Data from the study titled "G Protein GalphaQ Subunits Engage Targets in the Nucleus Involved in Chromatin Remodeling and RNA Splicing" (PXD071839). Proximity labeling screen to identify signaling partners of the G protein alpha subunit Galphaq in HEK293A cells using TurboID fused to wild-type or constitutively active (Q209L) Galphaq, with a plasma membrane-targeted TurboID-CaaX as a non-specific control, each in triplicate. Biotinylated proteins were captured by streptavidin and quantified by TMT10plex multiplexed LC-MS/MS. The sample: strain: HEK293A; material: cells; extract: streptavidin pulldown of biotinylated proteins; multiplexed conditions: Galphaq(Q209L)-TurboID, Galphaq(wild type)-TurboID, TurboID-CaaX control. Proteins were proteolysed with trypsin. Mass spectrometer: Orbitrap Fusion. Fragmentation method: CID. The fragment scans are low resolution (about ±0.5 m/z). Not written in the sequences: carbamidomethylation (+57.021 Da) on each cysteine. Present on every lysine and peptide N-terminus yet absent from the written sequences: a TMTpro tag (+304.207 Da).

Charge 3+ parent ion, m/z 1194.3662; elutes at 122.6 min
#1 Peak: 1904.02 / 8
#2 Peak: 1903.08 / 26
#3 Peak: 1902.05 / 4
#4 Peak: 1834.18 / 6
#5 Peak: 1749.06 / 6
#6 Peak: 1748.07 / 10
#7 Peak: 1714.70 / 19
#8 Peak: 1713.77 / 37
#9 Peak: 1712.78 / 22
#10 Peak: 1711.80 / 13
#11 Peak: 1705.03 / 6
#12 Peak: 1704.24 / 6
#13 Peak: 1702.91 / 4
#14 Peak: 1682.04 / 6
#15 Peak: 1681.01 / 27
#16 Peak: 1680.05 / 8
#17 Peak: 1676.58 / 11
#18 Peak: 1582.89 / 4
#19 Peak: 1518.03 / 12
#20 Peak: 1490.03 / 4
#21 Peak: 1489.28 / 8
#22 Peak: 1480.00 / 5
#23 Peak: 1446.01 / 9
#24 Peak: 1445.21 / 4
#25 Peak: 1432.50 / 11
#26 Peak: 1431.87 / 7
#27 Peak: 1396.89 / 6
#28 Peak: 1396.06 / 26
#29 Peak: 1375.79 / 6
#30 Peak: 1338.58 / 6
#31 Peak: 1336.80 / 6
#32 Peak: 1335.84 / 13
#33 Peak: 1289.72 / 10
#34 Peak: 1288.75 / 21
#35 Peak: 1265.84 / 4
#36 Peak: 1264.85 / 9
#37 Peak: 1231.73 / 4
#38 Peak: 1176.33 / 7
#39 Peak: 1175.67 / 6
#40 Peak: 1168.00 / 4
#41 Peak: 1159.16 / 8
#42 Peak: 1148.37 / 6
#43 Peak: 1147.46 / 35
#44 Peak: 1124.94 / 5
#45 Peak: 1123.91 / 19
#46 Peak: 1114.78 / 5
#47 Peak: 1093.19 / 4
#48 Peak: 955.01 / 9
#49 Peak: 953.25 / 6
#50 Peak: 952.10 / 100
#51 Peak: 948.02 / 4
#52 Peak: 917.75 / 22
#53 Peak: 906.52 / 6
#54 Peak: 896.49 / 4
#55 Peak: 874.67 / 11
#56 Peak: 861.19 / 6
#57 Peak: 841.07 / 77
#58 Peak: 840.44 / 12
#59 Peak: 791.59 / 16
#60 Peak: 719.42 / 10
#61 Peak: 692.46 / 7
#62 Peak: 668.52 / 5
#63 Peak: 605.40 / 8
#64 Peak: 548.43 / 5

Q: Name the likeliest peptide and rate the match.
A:
1) LEGDIKAPSLDIKGPEVDVSGPK	confident, 99%

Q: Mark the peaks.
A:
1147.46: b13^2
1396.06: b18^2
917.75: y12^2
1288.75: y10
1123.91: y16^2
791.59: y5
1335.84: b7
1518.03: y21^2
874.67: b11^2
1289.72: y10 13C
719.42: b4
1748.07: b11
1264.85: b6
955.01: y19^3
1159.16: y17^2
1489.28: y20^2 or b20^2
605.40: y3
692.46: y4
1431.87: y19^2
1175.67: b14^2
861.19: y11^2
906.52: y6
1336.80: b7 13C
1749.06: b11 13C
1338.58: b17^2
1834.18: y12
668.52: b7^2
1114.78: y16-H2O^2
1480.00: b20-H2O^2
548.43: y2
1231.73: y9
1265.84: b6 13C